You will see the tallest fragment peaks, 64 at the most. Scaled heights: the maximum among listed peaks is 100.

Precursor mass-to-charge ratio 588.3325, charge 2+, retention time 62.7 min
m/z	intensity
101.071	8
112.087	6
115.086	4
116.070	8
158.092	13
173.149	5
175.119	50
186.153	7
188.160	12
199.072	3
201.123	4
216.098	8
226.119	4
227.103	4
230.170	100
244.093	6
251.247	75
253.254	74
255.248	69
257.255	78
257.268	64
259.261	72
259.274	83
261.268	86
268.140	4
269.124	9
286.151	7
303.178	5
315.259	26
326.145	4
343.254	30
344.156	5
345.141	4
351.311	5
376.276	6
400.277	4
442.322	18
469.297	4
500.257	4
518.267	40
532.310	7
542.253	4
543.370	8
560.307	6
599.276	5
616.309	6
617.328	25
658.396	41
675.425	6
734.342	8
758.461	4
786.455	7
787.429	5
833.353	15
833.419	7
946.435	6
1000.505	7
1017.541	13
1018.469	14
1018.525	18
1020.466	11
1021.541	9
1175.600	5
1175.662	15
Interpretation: (+229.16)-LVTDQSQR
Probability correct: 99%
PTMs: a TMT 6/10/11-plex tag on the N-terminus
Chemical formula: C46[13C]4H87N14[15N]O17
Calculated mass: 1174.6509 Da
Precursor mass error: -0.4 ppm
Explained intensity: 32%
Organism: Mytilus galloprovincialis
Precursor neutral mass: 1174.650 Da
Fragment annotation:
tag ion: 230.170
y1: 175.119
b4: 658.396
y4: 518.267
b1: 343.254
a1: 315.259
b2: 442.322
precursor: 1175.662
y1-NH3: 158.092
imm(Q): 101.071
b3: 543.370
y6: 734.342
b5: 786.455
y2-NH3: 286.151
imm(R-NH3): 112.087
int(QSQ): 344.156
y2: 303.178
a5: 758.461
int(TDQ): 345.141
y4-H2O: 500.257
int(QSQ-H2O): 326.145

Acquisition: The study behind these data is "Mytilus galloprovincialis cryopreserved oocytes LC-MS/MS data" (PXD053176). Organism(s): Mytilus galloprovincialis. Experimental condition: material: oocytes; multiplexed conditions: seawater control, DMSO 1.5 M, ethylene glycol 1.5 M, each cryoprotectant with flash freezing or monitored slow freezing; fraction: 3. The sample was digested using trypsin. Mass spectrometer: LTQ Orbitrap Elite.